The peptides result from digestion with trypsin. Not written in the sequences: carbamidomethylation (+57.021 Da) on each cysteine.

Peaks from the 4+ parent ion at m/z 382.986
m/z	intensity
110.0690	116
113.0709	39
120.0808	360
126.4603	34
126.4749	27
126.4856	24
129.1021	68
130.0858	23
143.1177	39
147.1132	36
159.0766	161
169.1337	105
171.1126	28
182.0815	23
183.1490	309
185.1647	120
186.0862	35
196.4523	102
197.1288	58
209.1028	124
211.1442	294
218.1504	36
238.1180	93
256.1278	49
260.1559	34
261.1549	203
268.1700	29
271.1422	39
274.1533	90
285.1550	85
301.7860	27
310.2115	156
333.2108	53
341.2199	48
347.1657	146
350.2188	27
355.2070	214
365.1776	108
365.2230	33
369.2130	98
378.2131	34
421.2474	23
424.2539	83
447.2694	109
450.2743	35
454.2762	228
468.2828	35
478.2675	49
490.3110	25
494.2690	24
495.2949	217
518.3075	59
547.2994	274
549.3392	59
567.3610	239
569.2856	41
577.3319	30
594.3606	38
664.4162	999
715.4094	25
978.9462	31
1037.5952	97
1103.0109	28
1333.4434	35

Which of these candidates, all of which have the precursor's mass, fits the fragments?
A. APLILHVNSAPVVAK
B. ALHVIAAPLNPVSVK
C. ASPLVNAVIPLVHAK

Answer: C

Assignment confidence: 0.99
Peak labels: H immonium 110.0690, y1-H2O 129.1021, y1-NH3 130.0858, y1 147.1132, b2 159.0766, y2 218.1504, b3-H2O 238.1180, b3 256.1278, internal VNA 285.1550, internal PLV 310.2115, a4 341.2199, internal LVH 350.2188, y3 355.2070, b4 369.2130, internal PLVN 424.2539, internal PLVH 447.2694, b5-H2O 450.2743, y4 454.2762, b5 468.2828, internal PLVNA 495.2949, internal PLVHA 518.3075, y5 567.3610, internal PLVNAV 594.3606, y6 664.4162